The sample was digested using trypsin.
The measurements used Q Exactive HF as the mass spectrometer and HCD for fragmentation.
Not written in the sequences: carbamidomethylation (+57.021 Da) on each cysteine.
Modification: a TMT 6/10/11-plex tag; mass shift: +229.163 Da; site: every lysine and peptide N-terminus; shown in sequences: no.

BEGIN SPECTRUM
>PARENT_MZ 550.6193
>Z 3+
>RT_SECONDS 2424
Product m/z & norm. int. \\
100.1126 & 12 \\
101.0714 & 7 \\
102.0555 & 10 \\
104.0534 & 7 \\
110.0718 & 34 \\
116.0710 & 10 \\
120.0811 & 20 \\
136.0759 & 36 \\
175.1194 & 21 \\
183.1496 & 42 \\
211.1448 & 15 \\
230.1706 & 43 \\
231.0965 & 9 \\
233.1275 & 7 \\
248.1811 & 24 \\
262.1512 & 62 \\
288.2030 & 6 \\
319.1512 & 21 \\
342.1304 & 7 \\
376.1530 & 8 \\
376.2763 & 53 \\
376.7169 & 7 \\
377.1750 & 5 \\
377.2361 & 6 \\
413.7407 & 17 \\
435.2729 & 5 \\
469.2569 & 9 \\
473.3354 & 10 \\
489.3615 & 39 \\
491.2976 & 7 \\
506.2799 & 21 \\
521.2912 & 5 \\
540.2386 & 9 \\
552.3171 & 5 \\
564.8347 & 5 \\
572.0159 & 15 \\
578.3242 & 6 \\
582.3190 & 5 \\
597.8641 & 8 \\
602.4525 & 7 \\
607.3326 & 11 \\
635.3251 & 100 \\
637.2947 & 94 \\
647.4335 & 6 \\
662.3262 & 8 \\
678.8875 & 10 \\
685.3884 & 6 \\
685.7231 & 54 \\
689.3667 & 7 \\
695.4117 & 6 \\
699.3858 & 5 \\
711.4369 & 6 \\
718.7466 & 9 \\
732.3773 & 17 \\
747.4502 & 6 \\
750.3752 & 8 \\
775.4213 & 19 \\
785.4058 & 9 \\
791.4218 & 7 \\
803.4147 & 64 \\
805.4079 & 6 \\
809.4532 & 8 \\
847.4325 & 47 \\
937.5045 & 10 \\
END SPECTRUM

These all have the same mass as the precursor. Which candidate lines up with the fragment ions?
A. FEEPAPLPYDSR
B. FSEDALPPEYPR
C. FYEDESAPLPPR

FEEPAPLPYDSR, option A.

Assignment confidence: 0.99
Ion assignments:
635.3251 b3
637.2947 y5
803.4147 b5
262.1512 y2
847.4325 y7
230.1706 tag ion
183.1496 int. PL-28
136.0759 Imm-Y
506.2799 b2
319.1512 y5^2
175.1194 y1
120.0811 Imm-F
775.4213 a5
732.3773 b4
211.1448 int. PL
607.3326 a3
102.0555 Imm-E
540.2386 y4
785.4058 b5-18
376.1530 int. PYD
750.3752 y6
377.2361 b1
377.1750 y3